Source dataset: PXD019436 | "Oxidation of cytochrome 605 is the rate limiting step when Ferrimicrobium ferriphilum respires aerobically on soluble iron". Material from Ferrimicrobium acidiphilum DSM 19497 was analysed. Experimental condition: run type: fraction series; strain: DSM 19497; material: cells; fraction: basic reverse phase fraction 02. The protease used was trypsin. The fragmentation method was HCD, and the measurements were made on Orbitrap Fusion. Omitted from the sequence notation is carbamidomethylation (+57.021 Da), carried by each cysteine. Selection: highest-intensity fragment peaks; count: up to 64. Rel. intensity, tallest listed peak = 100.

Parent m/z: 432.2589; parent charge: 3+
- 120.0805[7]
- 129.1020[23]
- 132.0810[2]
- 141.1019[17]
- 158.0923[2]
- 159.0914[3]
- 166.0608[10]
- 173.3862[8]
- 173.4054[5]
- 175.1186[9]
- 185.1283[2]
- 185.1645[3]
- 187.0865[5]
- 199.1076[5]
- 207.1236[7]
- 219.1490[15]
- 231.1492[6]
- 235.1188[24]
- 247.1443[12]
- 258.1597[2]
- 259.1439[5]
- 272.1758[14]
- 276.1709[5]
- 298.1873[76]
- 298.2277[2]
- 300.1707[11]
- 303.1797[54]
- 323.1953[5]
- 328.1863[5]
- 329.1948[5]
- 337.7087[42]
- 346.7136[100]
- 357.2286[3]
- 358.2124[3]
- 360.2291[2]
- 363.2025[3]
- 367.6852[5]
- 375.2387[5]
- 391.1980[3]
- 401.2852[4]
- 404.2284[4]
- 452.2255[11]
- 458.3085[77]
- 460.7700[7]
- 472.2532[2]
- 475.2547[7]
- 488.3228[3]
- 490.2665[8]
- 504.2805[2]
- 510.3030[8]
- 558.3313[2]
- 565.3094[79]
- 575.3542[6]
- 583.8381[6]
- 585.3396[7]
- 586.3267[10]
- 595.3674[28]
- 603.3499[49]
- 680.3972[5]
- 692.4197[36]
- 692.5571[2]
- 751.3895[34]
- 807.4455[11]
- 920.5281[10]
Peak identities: 175.1186 y1+ +R | 401.2852 y3+ +LL | 458.3085 y4+ +G | 595.3674 y5+ +H | 298.1873 y5++ | 692.4197 y6+ +P | 346.7136 y6++ | 807.4455 y7+ +D | 404.2284 y7++ | 920.5281 y8+ +L | 460.7700 y8++ | 510.3030 y9++ +V | 583.8381 y10++ +F | 276.1709 b2+ +KF | 375.2387 b3+ +V | 488.3228 b4+ +L | 603.3499 b5+ +D | 158.0923 y1-NH3+ | 258.1597 b2-H2O+ | 259.1439 b2-NH3+ | 357.2286 b3-H2O+ | 358.2124 b3-NH3+ | 585.3396 b5-H2O+ | 586.3267 b5-NH3+ | 575.3542 a5+ | 207.1236 internal PH-CO | 219.1490 internal FV-CO | 235.1188 internal PH | 247.1443 internal FV | 328.1863 internal VLD | 360.2291 internal FVL | 475.2547 internal FVLD | 120.0805 imm F
Top hit: KFVLDPHGLLR (almost certain, 99%)
PTMs: none
Formula: C61H99N17O14
Theoretical neutral mass: 1293.7557 Da
Intensity explained: 60%
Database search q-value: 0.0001
Protein match: Glutathione-independent formaldehyde dehydrogenase (fdhA, A0A0D8FW21)
Residues: 394-404
Species: Ferrimicrobium acidiphilum
Observed mass: 1293.755 Da